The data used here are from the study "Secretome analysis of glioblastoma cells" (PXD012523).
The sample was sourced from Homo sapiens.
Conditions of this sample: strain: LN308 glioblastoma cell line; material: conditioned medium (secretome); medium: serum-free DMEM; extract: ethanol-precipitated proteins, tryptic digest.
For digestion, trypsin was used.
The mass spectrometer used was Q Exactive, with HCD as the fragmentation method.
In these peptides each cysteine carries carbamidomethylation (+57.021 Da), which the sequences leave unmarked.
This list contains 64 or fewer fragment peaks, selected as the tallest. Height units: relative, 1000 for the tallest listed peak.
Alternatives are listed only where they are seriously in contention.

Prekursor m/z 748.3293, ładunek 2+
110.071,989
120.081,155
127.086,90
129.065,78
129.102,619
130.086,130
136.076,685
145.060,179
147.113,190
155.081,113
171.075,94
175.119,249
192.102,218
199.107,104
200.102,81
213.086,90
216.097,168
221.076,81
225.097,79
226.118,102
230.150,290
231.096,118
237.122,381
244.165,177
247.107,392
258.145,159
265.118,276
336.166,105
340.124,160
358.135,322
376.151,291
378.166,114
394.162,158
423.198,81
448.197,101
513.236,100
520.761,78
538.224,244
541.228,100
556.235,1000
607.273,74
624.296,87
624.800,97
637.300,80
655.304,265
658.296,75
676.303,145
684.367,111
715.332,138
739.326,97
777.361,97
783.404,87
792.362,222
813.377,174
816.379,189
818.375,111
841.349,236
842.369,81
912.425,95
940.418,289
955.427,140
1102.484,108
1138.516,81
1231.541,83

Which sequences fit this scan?
YTEFYHVPTHSD, probability 99%

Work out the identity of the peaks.
  110.071 immonium H
  120.081 immonium F
  136.076 immonium Y
  199.107 internal-PT
  213.086 internal-TE-H2O
  221.076 y(2)
  225.097 internal-HS
  231.096 internal-TE
  237.122 a(2)
  247.107 b(2)-H2O
  265.118 b(2)
  336.166 internal-PTH
  340.124 y(3)-H2O
  358.135 y(3)
  376.151 b(3)-H2O
  378.166 internal-TEF
  394.162 b(3)
  423.198 internal-PTHS
  448.197 internal-FYH
  513.236 a(4)
  538.224 y(5)-H2O
  541.228 b(4)
  556.235 y(5)
  607.273 y(10)-H2O²⁺
  655.304 y(6)
  739.326 parent-H2O²⁺
  792.362 y(7)
  841.349 b(6)
  912.425 a(7)
  940.418 b(7)
  955.427 y(8)
  1102.484 y(9)
  1138.516 b(9)
  1231.541 y(10)

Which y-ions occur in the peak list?
y2, y3, y5, y6, y7, y8, y9 and y10.

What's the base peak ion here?
The m/z 556.235 peak is y(5), meaning the last 5 residues (PTHSD), charge 1+.